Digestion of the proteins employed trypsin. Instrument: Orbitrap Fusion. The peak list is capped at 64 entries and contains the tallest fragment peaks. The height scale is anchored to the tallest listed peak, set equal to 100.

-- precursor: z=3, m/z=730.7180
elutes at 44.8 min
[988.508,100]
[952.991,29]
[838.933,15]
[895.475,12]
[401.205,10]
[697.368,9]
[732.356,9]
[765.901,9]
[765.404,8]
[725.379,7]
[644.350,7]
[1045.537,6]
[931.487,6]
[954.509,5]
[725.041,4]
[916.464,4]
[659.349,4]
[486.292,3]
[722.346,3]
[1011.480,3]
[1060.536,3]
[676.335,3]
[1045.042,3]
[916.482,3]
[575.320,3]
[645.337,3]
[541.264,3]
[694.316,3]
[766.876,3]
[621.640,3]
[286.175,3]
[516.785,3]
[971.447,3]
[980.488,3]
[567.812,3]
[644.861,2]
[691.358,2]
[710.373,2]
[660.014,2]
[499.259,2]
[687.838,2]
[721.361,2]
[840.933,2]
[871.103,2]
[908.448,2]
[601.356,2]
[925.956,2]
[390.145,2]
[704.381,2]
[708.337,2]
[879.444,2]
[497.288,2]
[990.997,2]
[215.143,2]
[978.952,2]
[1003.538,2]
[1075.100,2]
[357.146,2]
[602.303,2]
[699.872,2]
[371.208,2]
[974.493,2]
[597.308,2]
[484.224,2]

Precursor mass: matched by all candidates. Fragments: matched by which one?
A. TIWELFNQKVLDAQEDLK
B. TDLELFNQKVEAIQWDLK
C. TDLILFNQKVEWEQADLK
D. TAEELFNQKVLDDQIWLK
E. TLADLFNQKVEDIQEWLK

E: TLADLFNQKVEDIQEWLK. b and y ions matched in the spectrum: 4 for A, 2 for B, 1 for C, 1 for D and 13 for E.

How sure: firm
Interpreted peaks: 575.32 [y4] | 931.49 [y7] | 1060.54 [y8] | 644.35 [y10²⁺] | 765.40 [y12²⁺] | 838.93 [y13²⁺] | 895.48 [y14²⁺] | 952.99 [y15²⁺] | 988.51 [y16²⁺] | 1045.04 [y17²⁺] | 286.18 [b3] | 401.21 [b4] | 687.84 [b12²⁺] | 699.87 [y11-NH3²⁺] | 725.04 [precursor-NH3³⁺] | 725.38 [precursor-NH3³⁺ iso1] | 765.90 [y12²⁺ iso1] | 1045.54 [y17²⁺ iso1]